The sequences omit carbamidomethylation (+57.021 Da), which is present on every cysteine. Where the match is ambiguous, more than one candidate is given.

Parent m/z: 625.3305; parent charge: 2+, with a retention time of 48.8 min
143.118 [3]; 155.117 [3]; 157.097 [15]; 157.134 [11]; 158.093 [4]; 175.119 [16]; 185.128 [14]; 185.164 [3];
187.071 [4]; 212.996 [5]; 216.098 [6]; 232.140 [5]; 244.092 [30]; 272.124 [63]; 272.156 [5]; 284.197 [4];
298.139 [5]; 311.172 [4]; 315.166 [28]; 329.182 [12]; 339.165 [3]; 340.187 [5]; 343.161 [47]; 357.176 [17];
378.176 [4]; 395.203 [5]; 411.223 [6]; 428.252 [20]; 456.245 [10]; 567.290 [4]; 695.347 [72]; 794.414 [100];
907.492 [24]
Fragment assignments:
175.119 y1
232.140 y2
395.203 y3
567.290 y5
695.347 y7
794.414 y8
907.492 y9
157.097 b2
272.124 b3
343.161 b4
456.245 b5
158.093 y1-NH3
378.176 y3-NH3
315.166 a4
428.252 a5
157.134 internal AI-CO
185.128 internal AI
187.071 internal DA
244.092 internal GDA
284.197 internal AIV
329.182 internal VAGT
357.176 internal GDAI
Proposed peptide: VGDAIVAGTAYGR
Reliability: 99%
Alternatives: none in contention
Modified residues: none; Molecular formula: C54H88N16O18; Intensity explained: 91%; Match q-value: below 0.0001

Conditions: Sampled organism(s): Microbacterium sp. LEw-1055. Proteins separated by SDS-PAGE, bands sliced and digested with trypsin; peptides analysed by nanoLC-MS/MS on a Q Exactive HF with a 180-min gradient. Recorded for this sample: strain: Viu22. The sample was digested using trypsin. Instrument of acquisition: Q Exactive HF.